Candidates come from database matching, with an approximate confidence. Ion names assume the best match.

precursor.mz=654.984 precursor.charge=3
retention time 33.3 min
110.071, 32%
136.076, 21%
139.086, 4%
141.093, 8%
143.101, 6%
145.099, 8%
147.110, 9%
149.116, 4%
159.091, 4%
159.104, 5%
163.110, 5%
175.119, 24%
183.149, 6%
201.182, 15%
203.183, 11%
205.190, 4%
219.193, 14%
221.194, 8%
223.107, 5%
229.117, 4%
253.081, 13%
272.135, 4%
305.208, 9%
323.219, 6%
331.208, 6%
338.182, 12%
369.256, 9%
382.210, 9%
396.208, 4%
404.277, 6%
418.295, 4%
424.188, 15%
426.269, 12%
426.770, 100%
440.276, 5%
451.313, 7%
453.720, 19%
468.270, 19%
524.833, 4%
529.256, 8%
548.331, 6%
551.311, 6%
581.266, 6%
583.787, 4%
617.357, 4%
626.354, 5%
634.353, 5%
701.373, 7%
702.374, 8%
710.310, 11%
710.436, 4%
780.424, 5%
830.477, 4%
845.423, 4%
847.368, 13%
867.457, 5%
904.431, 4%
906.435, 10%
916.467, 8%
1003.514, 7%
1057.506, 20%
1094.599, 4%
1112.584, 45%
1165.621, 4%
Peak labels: 175.119: y1, 338.182: y2, 581.266: y4, 710.310: y5, 847.368: y6, 424.188: y6++, 1057.506: y8, 529.256: y8++, 396.208: b3++, 906.435: b4, 453.720: b4++, 440.276: a1, 626.354: a2, 110.071: immonium H, 136.076: immonium Y, 159.091: immonium W
Best match: [iTRAQ8plex]-YWHDPLHENEYR 0.99
Modifications: an iTRAQ 8-plex tag on the N-terminus | Formula: C83[13C]7H123N24[15N]O25 | Theoretical neutral mass: 1961.9327 Da | Taxon: Penaeus vannamei | Specificity: one end was not made by the enzyme | Residues the ladder does not order: Y1-H3, P5-L6, N9-E10

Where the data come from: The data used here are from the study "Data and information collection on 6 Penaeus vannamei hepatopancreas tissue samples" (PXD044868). Material from Penaeus vannamei was analysed. Sample conditions: material: hepatopancreas; treatment: white spot syndrome virus infection; time: 12 h post infection. Peptides were produced with trypsin as the protease. The instrument was Q Exactive HF.